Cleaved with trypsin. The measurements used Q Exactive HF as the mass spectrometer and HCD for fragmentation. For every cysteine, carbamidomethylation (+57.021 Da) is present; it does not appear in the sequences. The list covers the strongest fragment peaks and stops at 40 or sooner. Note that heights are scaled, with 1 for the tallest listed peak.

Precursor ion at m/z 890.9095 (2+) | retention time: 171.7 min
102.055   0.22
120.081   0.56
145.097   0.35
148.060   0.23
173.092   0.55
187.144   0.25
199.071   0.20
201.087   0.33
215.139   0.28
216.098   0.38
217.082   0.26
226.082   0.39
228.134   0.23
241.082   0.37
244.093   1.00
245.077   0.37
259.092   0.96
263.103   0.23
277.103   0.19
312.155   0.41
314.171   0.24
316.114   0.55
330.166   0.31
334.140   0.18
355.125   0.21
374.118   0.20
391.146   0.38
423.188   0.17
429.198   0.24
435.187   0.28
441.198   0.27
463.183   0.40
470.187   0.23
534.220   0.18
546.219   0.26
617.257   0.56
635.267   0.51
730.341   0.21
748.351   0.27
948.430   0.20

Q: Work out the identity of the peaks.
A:
y(1) +E 148.060
y(2) +E 277.103
y(3) +N 391.146
b(2) +TA 173.092
b(4) +FD 435.187
b(6) +EA 635.267
b(7) +I 748.351
b(9) +AE 948.430
y(2)-18 259.092
y(3)-17 374.118
b(5)-18 546.219
b(6)-18 617.257
b(7)-18 730.341
a(2) 145.097
int(TL-28) 187.144
int(DT-18) 199.071
int(EA) 201.087
int(TL) 215.139
int(NE-28) 216.098
int(DT) 217.082
int(NE-18) 226.082
int(LN) 228.134
int(NE) 244.093
int(DE) 245.077
int(FD) 263.103
int(LDT-18) 312.155
int(EAI) 314.171
int(DEA) 316.114
int(LDT) 330.166
int(AFD) 334.140
int(DEAI) 429.198
int(AFDE) 463.183
E immonium 102.055
F immonium 120.081

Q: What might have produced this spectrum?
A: {"TAFDEAIAELDTLNEE": 0.99}

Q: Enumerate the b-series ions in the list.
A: b2, b4, b6, b7 and b9.